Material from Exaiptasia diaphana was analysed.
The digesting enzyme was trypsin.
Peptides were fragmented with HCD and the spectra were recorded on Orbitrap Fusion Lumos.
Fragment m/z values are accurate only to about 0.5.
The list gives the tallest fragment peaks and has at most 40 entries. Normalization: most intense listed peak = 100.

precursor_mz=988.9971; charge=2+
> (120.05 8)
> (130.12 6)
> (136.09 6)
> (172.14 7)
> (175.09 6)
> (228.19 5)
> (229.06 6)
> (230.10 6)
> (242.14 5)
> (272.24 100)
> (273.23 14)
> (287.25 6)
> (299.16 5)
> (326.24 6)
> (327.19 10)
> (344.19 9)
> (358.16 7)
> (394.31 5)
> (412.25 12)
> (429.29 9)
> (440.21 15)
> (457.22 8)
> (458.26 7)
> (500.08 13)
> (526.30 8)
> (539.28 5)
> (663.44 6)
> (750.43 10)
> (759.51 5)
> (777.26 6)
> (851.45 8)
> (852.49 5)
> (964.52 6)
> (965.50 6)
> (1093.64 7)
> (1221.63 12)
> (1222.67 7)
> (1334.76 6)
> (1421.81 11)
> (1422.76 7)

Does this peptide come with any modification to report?
No modifications to list.

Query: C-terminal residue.
Arginine [R].

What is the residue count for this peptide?
Length: 18 residues.

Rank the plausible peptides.
NGDGIVSIQELTSYLDPR - 0.99

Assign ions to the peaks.
mz,ion
175.09,y1
272.24,y2
663.44,y5
750.43,y6
851.45,y7
964.52,y8
1093.64,y9
1221.63,y10
1334.76,y11
1421.81,y12
172.14,b2
287.25,b3
344.19,b4
457.22,b5
326.24,b4-H2O
327.19,b4-NH3
440.21,b5-NH3
539.28,b6-NH3
429.29,a5
136.09,imm. Y
852.49,y7 isotope
1222.67,y10 isotope
1422.76,y12 isotope

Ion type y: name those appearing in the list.
y1, y2, y5, y6, y7, y8, y9, y10, y11 and y12.